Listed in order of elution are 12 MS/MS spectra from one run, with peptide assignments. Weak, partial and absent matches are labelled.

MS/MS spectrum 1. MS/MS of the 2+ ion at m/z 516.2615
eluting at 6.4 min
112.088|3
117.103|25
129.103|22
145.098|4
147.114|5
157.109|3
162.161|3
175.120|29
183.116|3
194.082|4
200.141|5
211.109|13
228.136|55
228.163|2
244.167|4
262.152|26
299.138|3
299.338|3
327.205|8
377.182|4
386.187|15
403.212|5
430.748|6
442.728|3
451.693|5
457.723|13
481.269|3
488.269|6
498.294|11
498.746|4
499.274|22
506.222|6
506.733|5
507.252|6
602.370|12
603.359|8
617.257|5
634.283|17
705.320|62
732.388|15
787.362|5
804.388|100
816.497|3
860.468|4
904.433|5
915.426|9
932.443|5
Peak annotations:
| m/z | ion |
|---|---|
| 112.088 | immonium R-NH3 |
| 157.109 | y1-H2O |
| 175.120 | y1 |
| 200.141 | a2 |
| 211.109 | b2-NH3 |
| 228.136 | b2 |
| 262.152 | y2 |
| 327.205 | b3 |
| 377.182 | y3 |
| 457.723 | y8-H2O^2 |
| 506.222 | y4 |
| 507.252 | p-H2O^2 |
| 617.257 | y5-NH3 |
| 634.283 | y5 |
| 705.320 | y6 |
| 787.362 | y7-NH3 |
| 804.388 | y7 |
| 915.426 | y8-NH3 |
| 932.443 | y8 |
ID: VQVAQEDSR (99%)
Share of listed intensity explained: 64%
Stretches of unproven order: none

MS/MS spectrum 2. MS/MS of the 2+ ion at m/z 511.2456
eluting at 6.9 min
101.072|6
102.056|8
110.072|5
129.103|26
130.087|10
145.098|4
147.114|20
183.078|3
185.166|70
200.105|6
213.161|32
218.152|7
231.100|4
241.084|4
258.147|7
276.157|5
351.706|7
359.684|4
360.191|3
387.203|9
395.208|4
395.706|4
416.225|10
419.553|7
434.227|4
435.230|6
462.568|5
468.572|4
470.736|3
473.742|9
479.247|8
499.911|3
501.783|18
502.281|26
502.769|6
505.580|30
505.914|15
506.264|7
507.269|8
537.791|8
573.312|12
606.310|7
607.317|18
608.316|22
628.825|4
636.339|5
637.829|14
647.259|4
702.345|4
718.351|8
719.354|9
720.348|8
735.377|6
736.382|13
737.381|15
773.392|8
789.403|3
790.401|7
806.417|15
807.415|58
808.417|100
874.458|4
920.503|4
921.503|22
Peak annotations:
| m/z | ion |
|---|---|
| 102.056 | immonium E |
| 110.072 | immonium H |
| 129.103 | y1-H2O |
| 130.087 | y1-NH3 |
| 147.114 | y1 |
| 258.147 | y2-H2O |
| 276.157 | y2 |
| 387.203 | y6^2 |
| 479.247 | p-CH4SO^2 |
| 636.339 | y5 |
| 647.259 | b5 |
| 773.392 | y6 |
ID: M(+15.99)THNFVEK (90%)
Share of listed intensity explained: 14%
Stretches of unproven order: M1-T2, N4-F5

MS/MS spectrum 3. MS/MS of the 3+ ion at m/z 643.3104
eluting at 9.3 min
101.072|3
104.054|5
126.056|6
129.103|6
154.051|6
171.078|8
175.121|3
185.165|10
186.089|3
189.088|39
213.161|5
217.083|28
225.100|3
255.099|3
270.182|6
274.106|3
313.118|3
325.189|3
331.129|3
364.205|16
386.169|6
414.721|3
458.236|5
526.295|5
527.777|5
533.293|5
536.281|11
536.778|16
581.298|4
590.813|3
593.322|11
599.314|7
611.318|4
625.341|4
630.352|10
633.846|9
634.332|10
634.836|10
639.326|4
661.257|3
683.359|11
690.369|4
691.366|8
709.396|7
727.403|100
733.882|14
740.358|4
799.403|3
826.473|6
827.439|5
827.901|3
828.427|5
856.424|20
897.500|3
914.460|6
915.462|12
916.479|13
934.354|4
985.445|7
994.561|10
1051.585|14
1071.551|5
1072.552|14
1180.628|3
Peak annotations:
| m/z | ion |
|---|---|
| 101.072 | immonium Q |
| 104.054 | immonium M |
| 129.103 | y1-H2O |
| 186.089 | internal-GQ |
| 189.088 | a2 |
| 217.083 | b2 |
| 274.106 | b3 |
| 313.118 | b4-H2O |
| 325.189 | internal-GPAV |
| 331.129 | b4 |
| 364.205 | y6^2 |
| 526.295 | y10^2 |
| 533.293 | y4 |
| 581.298 | internal-PPKEE |
| 590.813 | y11^2 |
| 630.352 | y5 |
| 683.359 | y13^2 |
| 709.396 | y6-H2O |
| 727.403 | y6 |
| 733.882 | y14^2 |
| 799.403 | y15^2 |
| 826.473 | y7 |
| 856.424 | y17^2 |
| 897.500 | y8 |
| 934.354 | b10 |
| 994.561 | y9 |
| 1051.585 | y10 |
| 1180.628 | y11 |
ID: SEGGMTGQEGPAVPPKEEK (99%)
Share of listed intensity explained: 58%
Stretches of unproven order: S1-E2, G7-Q8, K16-K19

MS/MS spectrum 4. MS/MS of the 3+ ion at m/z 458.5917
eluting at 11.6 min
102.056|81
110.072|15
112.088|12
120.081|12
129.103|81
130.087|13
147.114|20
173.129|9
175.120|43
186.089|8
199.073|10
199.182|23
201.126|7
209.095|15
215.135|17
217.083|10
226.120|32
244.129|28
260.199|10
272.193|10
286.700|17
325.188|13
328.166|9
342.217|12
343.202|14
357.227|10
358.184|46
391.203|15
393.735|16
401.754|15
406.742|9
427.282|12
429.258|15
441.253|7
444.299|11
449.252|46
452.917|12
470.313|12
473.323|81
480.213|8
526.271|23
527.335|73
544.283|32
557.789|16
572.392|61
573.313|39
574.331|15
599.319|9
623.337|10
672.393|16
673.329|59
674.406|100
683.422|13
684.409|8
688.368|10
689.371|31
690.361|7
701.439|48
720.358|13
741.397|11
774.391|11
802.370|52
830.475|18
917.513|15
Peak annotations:
| m/z | ion |
|---|---|
| 102.056 | immonium E |
| 112.088 | immonium R-NH3 |
| 129.103 | y1-H2O |
| 130.087 | y1-NH3 |
| 147.114 | y1 |
| 260.199 | y2 |
| 286.700 | y5^2 |
| 328.166 | b6-H2O^2 |
| 342.217 | y6-H2O^2 |
| 358.184 | b3 |
| 406.742 | y7-H2O^2 |
| 452.917 | p-NH3^3 |
| 473.323 | y4 |
| 526.271 | b5-H2O |
| 544.283 | b5 |
| 557.789 | b10^2 |
| 572.392 | y5 |
| 673.329 | b6 |
| 683.422 | y6-H2O |
| 684.409 | y6-NH3 |
| 701.439 | y6 |
| 802.370 | b7 |
| 830.475 | y7 |
| 917.513 | y8 |
ID: RNSVSEEVGRLK (99%)
Share of listed intensity explained: 49%
Stretches of unproven order: R1-S3, G9-R10

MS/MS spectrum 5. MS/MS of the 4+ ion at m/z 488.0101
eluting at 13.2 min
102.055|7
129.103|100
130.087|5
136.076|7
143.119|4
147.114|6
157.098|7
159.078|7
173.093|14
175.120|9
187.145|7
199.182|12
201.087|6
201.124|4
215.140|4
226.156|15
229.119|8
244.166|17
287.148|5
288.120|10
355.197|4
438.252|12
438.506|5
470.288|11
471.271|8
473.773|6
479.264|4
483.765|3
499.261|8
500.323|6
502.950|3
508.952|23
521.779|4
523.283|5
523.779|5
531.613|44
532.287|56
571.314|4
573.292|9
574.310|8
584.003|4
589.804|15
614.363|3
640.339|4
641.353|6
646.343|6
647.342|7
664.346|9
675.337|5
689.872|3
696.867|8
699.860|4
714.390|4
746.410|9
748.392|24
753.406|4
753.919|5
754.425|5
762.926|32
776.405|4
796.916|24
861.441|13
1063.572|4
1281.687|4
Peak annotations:
| m/z | ion |
|---|---|
| 102.055 | immonium E |
| 129.103 | a2 |
| 130.087 | y1-NH3 |
| 147.114 | y1 |
| 157.098 | b2 |
| 288.120 | internal-TGE |
| 355.197 | y9^3 |
| 483.765 | y8^2 |
| 500.323 | y4 |
| 523.283 | y9-H2O^2 |
| 523.779 | y9-NH3^2 |
| 532.287 | y9^2 |
| 589.804 | y10^2 |
| 614.363 | y5 |
| 640.339 | b7-H2O |
| 646.343 | y11^2 |
| 696.867 | y12^2 |
| 753.406 | y13^2 |
| 1063.572 | y9 |
ID: GVTGEITIDPNTHNPQKK (99%)
Share of listed intensity explained: 37%
Stretches of unproven order: G1-V2, T3-E5, N11-H13, P15-K17

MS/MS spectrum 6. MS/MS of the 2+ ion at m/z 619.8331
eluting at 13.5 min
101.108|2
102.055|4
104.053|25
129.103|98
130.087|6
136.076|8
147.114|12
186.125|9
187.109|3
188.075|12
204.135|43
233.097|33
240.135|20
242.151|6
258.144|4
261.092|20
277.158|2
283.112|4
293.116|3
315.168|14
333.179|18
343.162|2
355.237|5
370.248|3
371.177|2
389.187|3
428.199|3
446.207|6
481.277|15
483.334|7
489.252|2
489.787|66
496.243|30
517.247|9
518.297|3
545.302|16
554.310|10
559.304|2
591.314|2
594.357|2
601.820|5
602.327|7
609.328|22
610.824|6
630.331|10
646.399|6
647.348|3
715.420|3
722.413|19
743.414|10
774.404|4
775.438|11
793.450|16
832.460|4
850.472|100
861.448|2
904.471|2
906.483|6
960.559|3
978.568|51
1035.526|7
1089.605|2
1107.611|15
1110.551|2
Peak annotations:
| m/z | ion |
|---|---|
| 101.108 | immonium K |
| 102.055 | immonium E |
| 104.053 | immonium M |
| 129.103 | y1-H2O |
| 130.087 | y1-NH3 |
| 136.076 | immonium Y |
| 147.114 | y1 |
| 186.125 | y2-H2O |
| 187.109 | y2-NH3 |
| 204.135 | y2 |
| 233.097 | a2 |
| 240.135 | internal-EK-H2O |
| 242.151 | internal-GAL |
| 258.144 | internal-EK |
| 261.092 | b2 |
| 277.158 | internal-LY |
| 293.116 | internal-YE |
| 315.168 | y3-H2O |
| 333.179 | y3 |
| 355.237 | internal-GALL |
| 370.248 | internal-KGAL |
| 371.177 | b3-H2O |
| 389.187 | b3 |
| 428.199 | b4-H2O |
| 446.207 | b4 |
| 481.277 | y9-NH3^2 |
| 489.252 | a5 |
| 489.787 | y9^2 |
| 496.243 | y4 |
| 517.247 | b5 |
| 545.302 | y10-H2O^2 |
| 554.310 | y10^2 |
| 591.314 | y5-H2O |
| 609.328 | y5 |
| 610.824 | p-H2O^2 |
| 630.331 | b6 |
| 715.420 | a7 |
| 722.413 | y6 |
| 743.414 | b7 |
| 775.438 | y7-H2O |
| 793.450 | y7 |
| 832.460 | y8-H2O |
| 850.472 | y8 |
| 906.483 | b8 |
| 960.559 | y9-H2O |
| 978.568 | y9 |
| 1035.526 | b9 |
| 1089.605 | y10-H2O |
| 1107.611 | y10 |
ID: MEKGALLYEGK (99%)
Share of listed intensity explained: 92%
Stretches of unproven order: none

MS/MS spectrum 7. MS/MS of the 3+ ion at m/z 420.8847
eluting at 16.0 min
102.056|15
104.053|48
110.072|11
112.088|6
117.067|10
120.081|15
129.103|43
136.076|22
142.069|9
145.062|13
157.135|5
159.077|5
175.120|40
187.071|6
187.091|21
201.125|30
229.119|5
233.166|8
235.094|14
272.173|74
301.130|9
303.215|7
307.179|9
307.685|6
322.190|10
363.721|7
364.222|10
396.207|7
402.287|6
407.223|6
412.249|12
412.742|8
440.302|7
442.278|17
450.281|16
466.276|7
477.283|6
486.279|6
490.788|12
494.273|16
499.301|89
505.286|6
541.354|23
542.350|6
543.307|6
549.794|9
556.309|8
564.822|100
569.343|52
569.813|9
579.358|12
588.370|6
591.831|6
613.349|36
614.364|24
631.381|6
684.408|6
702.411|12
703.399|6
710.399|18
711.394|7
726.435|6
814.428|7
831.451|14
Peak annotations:
| m/z | ion |
|---|---|
| 102.056 | immonium E |
| 112.088 | immonium R-NH3 |
| 117.067 | a2 |
| 145.062 | b2 |
| 175.120 | y1 |
| 303.215 | y2 |
| 402.287 | y3 |
| 407.223 | y6-H2O^2 |
| 494.273 | y8^2 |
| 549.794 | y9-H2O^2 |
| 588.370 | y4 |
| 702.411 | y5 |
| 814.428 | y6-NH3 |
| 831.451 | y6 |
ID: SGEGVENWVKR (90%)
Share of listed intensity explained: 16%
Stretches of unproven order: S1-G2, G4-V5

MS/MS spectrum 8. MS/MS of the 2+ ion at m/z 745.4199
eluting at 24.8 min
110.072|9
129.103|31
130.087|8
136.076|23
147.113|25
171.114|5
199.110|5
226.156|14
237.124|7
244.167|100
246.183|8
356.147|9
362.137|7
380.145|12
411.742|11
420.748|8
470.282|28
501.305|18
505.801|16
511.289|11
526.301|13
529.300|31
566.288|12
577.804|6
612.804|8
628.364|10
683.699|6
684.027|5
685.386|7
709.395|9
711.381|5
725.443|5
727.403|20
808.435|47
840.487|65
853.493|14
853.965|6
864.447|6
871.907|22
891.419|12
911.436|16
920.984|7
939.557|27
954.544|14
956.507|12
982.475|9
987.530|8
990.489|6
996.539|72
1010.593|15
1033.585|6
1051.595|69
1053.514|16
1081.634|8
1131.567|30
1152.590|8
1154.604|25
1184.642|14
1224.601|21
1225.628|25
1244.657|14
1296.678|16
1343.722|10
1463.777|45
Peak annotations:
| m/z | ion |
|---|---|
| 129.103 | y1-H2O |
| 130.087 | y1-NH3 |
| 136.076 | immonium Y |
| 147.113 | y1 |
| 246.183 | y2 |
| 511.289 | b5-H2O |
| 529.300 | b5 |
| 566.288 | b11^2 |
| 628.364 | b6 |
| 685.386 | b7 |
| 1131.567 | b11 |
| 1244.657 | b12 |
| 1343.722 | b13 |
ID: LRGMAVGPYADLVK (90%)
Share of listed intensity explained: 19%
Stretches of unproven order: L1-A5, P8-D11
Looks chimeric with: YTDLPEEYPHVAEFHTMR [z=3] - b3 380.145, y7 891.419, y8 990.489, y10 1224.601

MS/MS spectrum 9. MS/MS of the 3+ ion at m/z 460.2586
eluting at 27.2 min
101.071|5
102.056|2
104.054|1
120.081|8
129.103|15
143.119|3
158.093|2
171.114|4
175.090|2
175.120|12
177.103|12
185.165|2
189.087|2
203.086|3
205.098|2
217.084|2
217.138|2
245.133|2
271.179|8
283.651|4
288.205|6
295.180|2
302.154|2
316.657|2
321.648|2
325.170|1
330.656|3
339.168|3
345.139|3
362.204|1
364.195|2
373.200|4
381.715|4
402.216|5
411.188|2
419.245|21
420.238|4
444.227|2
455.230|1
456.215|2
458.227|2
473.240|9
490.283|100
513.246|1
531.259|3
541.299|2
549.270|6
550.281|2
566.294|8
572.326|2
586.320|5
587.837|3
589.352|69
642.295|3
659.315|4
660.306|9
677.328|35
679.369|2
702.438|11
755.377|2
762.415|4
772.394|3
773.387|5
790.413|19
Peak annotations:
| m/z | ion |
|---|---|
| 101.071 | immonium Q |
| 102.056 | immonium E |
| 104.054 | immonium M |
| 120.081 | immonium F |
| 143.119 | internal-VA-CO |
| 158.093 | y1-NH3 |
| 171.114 | internal-VA |
| 175.090 | internal-AM-CO |
| 175.120 | y1 |
| 177.103 | a2 |
| 189.087 | internal-SE-CO |
| 203.086 | internal-AM |
| 205.098 | b2 |
| 217.084 | internal-SE |
| 217.138 | internal-ML-CO |
| 245.133 | internal-ML |
| 271.179 | y2-NH3 |
| 288.205 | y2 |
| 295.180 | y5^2 |
| 302.154 | internal-VAM |
| 330.656 | b6-NH3^2 |
| 339.168 | b6^2 |
| 345.139 | internal-SEQ |
| 402.216 | b4-H2O |
| 419.245 | y3 |
| 458.227 | internal-SEQI |
| 473.240 | internal-KSEQ |
| 490.283 | y4 |
| 531.259 | b5-H2O |
| 549.270 | b5 |
| 572.326 | y5-NH3 |
| 587.837 | y10^2 |
| 589.352 | y5 |
| 659.315 | b6-H2O |
| 660.306 | b6-NH3 |
| 677.328 | b6 |
| 702.438 | y6 |
| 762.415 | a7 |
| 773.387 | b7-NH3 |
| 790.413 | b7 |
ID: GFKSEQIVAMLR (99%)
Share of listed intensity explained: 84%
Stretches of unproven order: G1-F2, K3-E5

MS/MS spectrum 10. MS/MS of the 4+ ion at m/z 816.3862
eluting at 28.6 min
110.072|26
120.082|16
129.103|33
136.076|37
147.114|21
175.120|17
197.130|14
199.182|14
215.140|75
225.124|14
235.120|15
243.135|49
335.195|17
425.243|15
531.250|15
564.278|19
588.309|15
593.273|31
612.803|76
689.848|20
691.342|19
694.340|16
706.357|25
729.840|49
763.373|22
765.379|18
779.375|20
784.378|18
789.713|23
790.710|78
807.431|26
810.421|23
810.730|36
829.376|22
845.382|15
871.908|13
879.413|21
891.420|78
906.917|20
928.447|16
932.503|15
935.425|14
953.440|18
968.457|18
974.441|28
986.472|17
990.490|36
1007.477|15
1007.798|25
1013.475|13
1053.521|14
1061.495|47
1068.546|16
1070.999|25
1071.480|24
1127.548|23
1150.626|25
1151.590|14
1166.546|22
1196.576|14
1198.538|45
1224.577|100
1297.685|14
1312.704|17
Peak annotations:
| m/z | ion |
|---|---|
| 110.072 | immonium H |
| 129.103 | y1-H2O |
| 147.114 | y1 |
| 215.140 | a2 |
| 225.124 | b2-H2O |
| 243.135 | b2 |
| 425.243 | b4-H2O |
| 689.848 | y12^2 |
| 763.373 | y13^2 |
| 974.441 | y25^3 |
| 1166.546 | y21-CH4SO^2 |
| 1198.538 | y21^2 |
ID: ELVTWTHPANDEDTQM(+15.99)MAEDNLRMSLAK (70%); alternatively ELVTWTHPANDEDTQMM(+15.99)AEDNLRMSLAK (10%); alternatively ELVTWTHPANDEDTQMMAEDNLRM(+15.99)SLAK (5%)
The fragments leave the site open.
Looks chimeric with: YRPFGYPVVAFTSK [z=2] - y3 335.195, b6 784.378, b11 1297.685, y12 1312.704

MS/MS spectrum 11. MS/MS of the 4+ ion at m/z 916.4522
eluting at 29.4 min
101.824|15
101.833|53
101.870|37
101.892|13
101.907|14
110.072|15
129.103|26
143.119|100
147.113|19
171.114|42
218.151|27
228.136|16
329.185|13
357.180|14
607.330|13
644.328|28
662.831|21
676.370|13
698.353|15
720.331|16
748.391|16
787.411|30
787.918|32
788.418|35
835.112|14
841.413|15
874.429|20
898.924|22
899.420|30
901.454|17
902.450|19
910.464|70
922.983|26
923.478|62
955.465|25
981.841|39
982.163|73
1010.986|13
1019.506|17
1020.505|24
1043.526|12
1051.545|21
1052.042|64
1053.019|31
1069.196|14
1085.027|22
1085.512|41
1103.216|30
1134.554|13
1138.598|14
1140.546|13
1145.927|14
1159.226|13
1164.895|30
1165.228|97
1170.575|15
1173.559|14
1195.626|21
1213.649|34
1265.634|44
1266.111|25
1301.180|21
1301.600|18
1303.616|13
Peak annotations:
| m/z | ion |
|---|---|
| 110.072 | immonium H |
| 129.103 | y1-H2O |
| 143.119 | a2 |
| 147.113 | y1 |
| 171.114 | b2 |
| 228.136 | b3 |
| 329.185 | a4 |
| 357.180 | b4 |
| 607.330 | y11^2 |
| 662.831 | b12^2 |
| 698.353 | b13^2 |
| 720.331 | b7 |
| 841.413 | y15^2 |
| 898.924 | y16^2 |
| 899.420 | y16^2 iso1 |
| 955.465 | y17^2 |
| 981.841 | y26^3 |
| 1010.986 | y18-NH3^2 |
| 1019.506 | y18^2 |
| 1069.196 | y28^3 |
| 1085.027 | y19^2 |
| 1134.554 | y20^2 |
| 1164.895 | y31^3 |
| 1165.228 | y31^3 iso1 |
| 1195.626 | b11 |
| 1213.649 | y11 |
ID: AVGETFDPKLHEAVMQIDSEDHPGNTVVEELQK (90%)
Share of listed intensity explained: 40%
Stretches of unproven order: A1-V2, F6-D7, P8-H11, S19-H22, P23-Q32

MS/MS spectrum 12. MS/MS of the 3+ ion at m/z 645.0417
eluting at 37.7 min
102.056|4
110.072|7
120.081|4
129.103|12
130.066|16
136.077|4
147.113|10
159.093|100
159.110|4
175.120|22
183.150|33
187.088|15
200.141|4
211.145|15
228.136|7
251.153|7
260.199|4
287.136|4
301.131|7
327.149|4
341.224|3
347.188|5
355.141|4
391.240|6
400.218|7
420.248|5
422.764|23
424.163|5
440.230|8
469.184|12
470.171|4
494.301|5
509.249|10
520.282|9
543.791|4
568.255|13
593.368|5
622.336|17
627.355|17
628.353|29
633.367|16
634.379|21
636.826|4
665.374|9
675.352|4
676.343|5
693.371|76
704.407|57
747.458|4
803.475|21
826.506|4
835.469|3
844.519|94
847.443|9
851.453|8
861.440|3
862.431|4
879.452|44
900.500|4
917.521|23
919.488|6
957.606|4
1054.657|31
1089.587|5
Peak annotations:
| m/z | ion |
|---|---|
| 110.072 | immonium H |
| 129.103 | y1-H2O |
| 147.113 | y1 |
| 159.093 | immonium W |
| 183.150 | internal-PI-CO |
| 211.145 | internal-PI |
| 251.153 | b2 |
| 347.188 | b7^2 |
| 420.248 | y4 |
| 422.764 | y8^2 |
| 440.230 | b8^2 |
| 509.249 | b5 |
| 622.336 | b6 |
| 634.379 | y6 |
| 665.374 | a7 |
| 676.343 | b7-NH3 |
| 693.371 | b7 |
| 747.458 | y7 |
| 826.506 | y8-H2O |
| 844.519 | y8 |
| 851.453 | a8 |
| 861.440 | b8-H2O |
| 862.431 | b8-NH3 |
| 879.452 | b8 |
| 957.606 | y9 |
| 1054.657 | y10 |
| 1089.587 | b10 |
ID: HLSNGLAWPIPITLSVSK (99%)
Share of listed intensity explained: 61%
Stretches of unproven order: H1-L2, S3-G5, T13-L14, S15-S17
Looks chimeric with: EGWNVALEMLK [z=2] - y2 260.199, y3 391.240, y4 520.282, y5 633.367, y6 704.407, y7 803.475, y8 917.521

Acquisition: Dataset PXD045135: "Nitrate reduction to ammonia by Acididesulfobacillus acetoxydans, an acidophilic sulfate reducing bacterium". Organism(s): Acididesulfobacillus acetoxydans. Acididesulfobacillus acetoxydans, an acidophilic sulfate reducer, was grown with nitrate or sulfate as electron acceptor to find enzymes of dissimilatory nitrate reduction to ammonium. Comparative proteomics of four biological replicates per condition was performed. Cells sonicated, proteins reduced, alkylated, captured by protein aggregation capture, trypsin digested, C8 cleanup; nanoLC EASY-nLC1000 C18 50 min gradient, Orbitrap Exploris 480 DDA, MaxQuant LFQ. Enzyme used for proteolysis: trypsin. Acquisition details: instrument Orbitrap Exploris 480, fragmentation HCD.